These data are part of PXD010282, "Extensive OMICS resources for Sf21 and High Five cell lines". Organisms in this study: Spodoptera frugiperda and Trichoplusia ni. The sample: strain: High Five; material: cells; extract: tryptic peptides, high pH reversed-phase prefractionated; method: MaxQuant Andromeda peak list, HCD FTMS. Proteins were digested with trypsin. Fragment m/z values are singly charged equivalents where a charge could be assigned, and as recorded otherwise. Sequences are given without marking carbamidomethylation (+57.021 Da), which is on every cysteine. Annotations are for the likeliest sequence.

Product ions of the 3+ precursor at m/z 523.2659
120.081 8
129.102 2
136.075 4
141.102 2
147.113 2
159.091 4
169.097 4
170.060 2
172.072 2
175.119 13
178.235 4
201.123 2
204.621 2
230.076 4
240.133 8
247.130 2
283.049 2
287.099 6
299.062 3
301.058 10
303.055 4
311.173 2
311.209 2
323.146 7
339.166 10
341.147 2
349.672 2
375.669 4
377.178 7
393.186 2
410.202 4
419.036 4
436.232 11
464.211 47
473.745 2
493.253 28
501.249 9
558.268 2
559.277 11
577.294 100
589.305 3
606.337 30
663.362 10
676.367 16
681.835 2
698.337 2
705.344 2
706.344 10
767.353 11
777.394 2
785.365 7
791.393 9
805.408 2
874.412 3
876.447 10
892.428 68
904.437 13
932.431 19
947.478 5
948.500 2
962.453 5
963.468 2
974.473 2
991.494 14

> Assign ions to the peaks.
172.07 internal GN | 175.12 y1 | 201.12 internal LS | 230.08 internal ND | 247.13 b5++ | 287.10 internal GND | 323.15 b3 | 377.18 y3 | 436.23 b4 | 464.21 y4 | 493.25 b5 | 558.27 y11-NH3++ | 559.28 y5-H2O | 577.29 y5 | 589.31 b6-NH3 | 606.34 b6 | 663.36 b7 | 676.37 y6 | 777.39 b8 | 791.39 y7 | 874.41 b9-H2O | 892.43 b9 | 962.45 y9 | 974.47 b10-NH3 | 991.49 b10

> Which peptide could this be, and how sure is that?
- HGQLGLGNDVLSSDR [confident]

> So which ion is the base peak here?
Peak m/z 577.294 -> y5: the last 5 residues (LSSDR), charge 1+.